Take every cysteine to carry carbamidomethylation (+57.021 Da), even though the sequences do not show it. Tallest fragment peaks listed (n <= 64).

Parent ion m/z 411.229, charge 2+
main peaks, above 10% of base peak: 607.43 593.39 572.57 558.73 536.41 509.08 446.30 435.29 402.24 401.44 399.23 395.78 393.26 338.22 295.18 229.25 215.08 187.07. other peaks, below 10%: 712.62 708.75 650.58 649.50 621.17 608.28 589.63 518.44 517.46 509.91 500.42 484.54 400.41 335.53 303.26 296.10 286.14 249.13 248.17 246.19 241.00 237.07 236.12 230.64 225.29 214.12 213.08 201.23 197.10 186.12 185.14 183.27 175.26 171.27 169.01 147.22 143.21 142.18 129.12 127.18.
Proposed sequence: DVATFLR, uncertain
Neutral mass: 820.443 Da
Assignments: 175.26 y(1), 187.07 a(2), 215.08 b(2), 286.14 b(3), 295.18 y(5)-H2O++, 402.24 p-H2O++, 435.29 y(3), 536.41 y(4), 607.43 y(5), 608.28 y(5) 13C

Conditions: Enzymatic digestion was performed using trypsin. Low-resolution MS/MS; allow 0.5 m/z on fragment masses.